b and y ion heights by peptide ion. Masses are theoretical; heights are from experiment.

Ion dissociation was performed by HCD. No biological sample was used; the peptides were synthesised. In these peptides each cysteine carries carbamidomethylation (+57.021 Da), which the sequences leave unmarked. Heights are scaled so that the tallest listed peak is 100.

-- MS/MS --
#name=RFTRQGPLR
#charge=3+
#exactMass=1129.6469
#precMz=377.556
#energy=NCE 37
ProductMz     norm. int.    label
-----------------------------------------
175.119       100           y1
442.277       35            y4
373.706       31            b6^2
487.780       23            y8^2
405.224       20            b3
385.256       19            y3
288.203       15            y2
570.336       14            y5
281.166       12            b4^2
304.177       12            b2
561.326       12            b4
345.196       11            b5^2
193.132       6             y3^2
414.246       4             y7^2

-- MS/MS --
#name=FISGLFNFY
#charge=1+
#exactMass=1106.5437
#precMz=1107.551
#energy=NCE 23
ProductMz     norm. int.    label
-----------------------------------------
926.477       100           b8
665.366       43            b6
779.409       39            b7
847.398       34            y7
518.297       27            b5
590.261       24            y4
405.213       22            b4
760.366       10            y6
329.150       9             y2
443.193       7             y3
703.345       4             y5
261.160       2             b2
348.192       1             b3
960.483       1             y8

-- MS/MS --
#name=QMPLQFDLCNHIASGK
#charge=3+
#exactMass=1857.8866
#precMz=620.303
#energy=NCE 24
ProductMz     norm. int.    label
-----------------------------------------
800.401       100           y14^2
631.303       23            y11^2
695.333       14            y12^2
260.106       12            b2
751.875       7             y13^2
500.256       6             y9^2
557.769       5             y10^2
362.203       3             y4
886.420       3             y8
291.166       2             y3
726.389       2             y7
865.921       2             y15^2
999.504       2             y9
1261.599      2             y11

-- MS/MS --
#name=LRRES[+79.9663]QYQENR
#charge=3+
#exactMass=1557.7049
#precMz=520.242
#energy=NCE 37
ProductMz     norm. int.    label
-----------------------------------------
289.162       100           y2
546.263       96            y4
709.326       75            y5
278.172       57            b4^2
418.204       57            y3
175.119       45            y1
837.385       34            y6
213.650       16            b3^2
635.782       11            b9^2

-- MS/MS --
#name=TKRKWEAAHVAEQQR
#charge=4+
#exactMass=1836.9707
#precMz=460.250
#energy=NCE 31
ProductMz     norm. int.    label
-----------------------------------------
554.804       100           b9^2
631.316       46            y5
560.279       32            y4
370.205       17            b9^3
431.236       14            y3
486.275       12            b8^2
426.907       6             b11^3
730.384       6             y6
403.228       5             b10^3
536.950       5             y13^3
579.648       5             y14^3
604.338       5             b10^2
175.119       4             y1
303.178       4             y2
365.696       4             y6^2
469.921       4             b12^3
350.716       3             b5^2
415.238       3             b6^2
434.225       3             y7^2
505.262       3             y9^2
569.784       3             y10^2
514.346       2             b4
639.857       2             b11^2
971.542       2             b8
257.677       1             b4^2
316.162       1             y5^2
450.756       1             b7^2
704.378       1             b12^2

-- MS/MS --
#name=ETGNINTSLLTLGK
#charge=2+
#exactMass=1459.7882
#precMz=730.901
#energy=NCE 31
ProductMz     norm. int.    label
-----------------------------------------
946.557       100           y9
418.266       45            y4
832.514       40            y8
204.134       39            y2
731.466       28            y7
317.218       26            y3
1059.641      25            y10
531.350       21            y5
1230.705      17            y12
402.162       15            b4
644.434       13            y6
147.113       9             y1
231.098       7             b2
515.246       7             b5
1173.684      5             y11
288.119       2             b3
530.324       1             y10^2

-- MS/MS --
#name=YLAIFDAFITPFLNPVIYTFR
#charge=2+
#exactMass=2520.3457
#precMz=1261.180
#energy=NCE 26
ProductMz     norm. int.    label
-----------------------------------------
1366.752      100           y11
1467.799      82            y12
1580.884      36            y13
1727.952      20            y14
895.504       18            y7
348.192       15            b3
941.477       14            b8
1009.547      12            y8
794.408       11            b7
586.298       10            y4
277.155       9             b2
1798.989      5             y15
461.276       4             b4
723.371       4             b6
734.403       4             y12^2
1054.561      4             b9
1122.631      4             y9
1155.609      4             b10
423.235       3             y3
699.382       3             y5